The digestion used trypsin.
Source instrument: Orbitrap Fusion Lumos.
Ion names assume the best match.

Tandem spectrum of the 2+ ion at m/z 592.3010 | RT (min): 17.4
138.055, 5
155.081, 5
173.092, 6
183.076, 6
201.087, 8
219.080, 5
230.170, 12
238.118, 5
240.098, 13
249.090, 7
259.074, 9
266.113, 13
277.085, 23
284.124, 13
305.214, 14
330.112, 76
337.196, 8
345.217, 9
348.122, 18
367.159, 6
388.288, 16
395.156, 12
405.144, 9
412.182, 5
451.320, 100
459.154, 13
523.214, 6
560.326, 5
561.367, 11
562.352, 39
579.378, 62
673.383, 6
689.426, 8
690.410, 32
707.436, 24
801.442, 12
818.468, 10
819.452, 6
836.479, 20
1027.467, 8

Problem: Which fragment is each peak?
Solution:
m/z 451.32: y1
m/z 579.38: y2
m/z 707.44: y3
m/z 836.48: y4
m/z 201.09: b2
m/z 348.12: b3
m/z 561.37: y2-H2O
m/z 562.35: y2-NH3
m/z 689.43: y3-H2O
m/z 690.41: y3-NH3
m/z 818.47: y4-H2O
m/z 819.45: y4-NH3
m/z 183.08: b2-H2O
m/z 284.12: b3-CH4SO
m/z 330.11: b3-H2O
m/z 459.15: b4-H2O
m/z 173.09: a2
m/z 219.08: internal AM(+15.99)
m/z 249.09: internal M(+15.99)E-CO
m/z 259.07: internal M(+15.99)E-H2O
m/z 277.09: internal M(+15.99)E
m/z 405.14: internal M(+15.99)EQ
m/z 305.21: cleaved tag

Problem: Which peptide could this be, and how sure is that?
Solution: EAM(+15.99)EQQK(+304.21), confident

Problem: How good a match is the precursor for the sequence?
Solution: theoretical_mz=592.3010; error=-0.1 ppm.

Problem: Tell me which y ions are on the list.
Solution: y1, y2, y3 and y4.